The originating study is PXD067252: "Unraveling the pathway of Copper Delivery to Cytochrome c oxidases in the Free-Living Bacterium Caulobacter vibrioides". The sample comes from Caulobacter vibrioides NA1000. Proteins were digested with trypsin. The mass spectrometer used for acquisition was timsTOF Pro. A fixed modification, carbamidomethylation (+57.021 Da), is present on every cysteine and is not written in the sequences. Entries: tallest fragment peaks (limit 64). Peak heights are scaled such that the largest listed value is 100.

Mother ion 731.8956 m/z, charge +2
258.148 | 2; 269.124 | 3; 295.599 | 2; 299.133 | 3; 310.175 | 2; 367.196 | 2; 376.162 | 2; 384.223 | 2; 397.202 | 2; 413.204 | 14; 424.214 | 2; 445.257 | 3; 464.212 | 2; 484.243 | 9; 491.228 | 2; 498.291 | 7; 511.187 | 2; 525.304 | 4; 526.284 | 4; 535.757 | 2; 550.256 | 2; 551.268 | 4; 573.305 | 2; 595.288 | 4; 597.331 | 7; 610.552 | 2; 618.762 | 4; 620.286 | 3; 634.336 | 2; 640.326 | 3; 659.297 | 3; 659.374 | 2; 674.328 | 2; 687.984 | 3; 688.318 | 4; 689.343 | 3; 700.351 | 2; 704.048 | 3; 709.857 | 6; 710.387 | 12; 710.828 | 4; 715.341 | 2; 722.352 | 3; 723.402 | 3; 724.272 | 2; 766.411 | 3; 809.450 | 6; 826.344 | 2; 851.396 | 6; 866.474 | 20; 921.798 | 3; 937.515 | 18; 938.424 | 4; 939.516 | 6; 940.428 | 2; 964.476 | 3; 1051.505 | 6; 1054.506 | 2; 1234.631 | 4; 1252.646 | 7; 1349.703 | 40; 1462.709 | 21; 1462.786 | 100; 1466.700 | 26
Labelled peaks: 710.387 y6, 809.450 y7 +V, 866.474 y8 +G, 937.515 y9 +A, 1252.646 y12 +SDL, 1349.703 y13 +P, 413.204 b4, 526.284 b5 +L, 597.331 b6 +A, 1234.631 y12-H2O, 498.291 a5, 1462.786 precursor, 484.243 internal PSDLA
Likeliest peptide: LPSDLAGVTTIGYR
Confidence: confident
Elemental formula: C65H107N17O21
Precursor mass error: -4.2 ppm
Share of listed intensity explained: 56%
Source protein: TIR-like nucleotide binding protein (CCNA_02785, A0A0H3CAQ2)
Order taken from the database: S3-D4, T9-R14
Probably co-isolated: SPNIILDDADFSR, charge 2, m/z 731.86; its peaks: 299.133 b3, 525.304 b5, 595.288 y5, 938.424 y8, 1051.505 y9, 1054.506 b10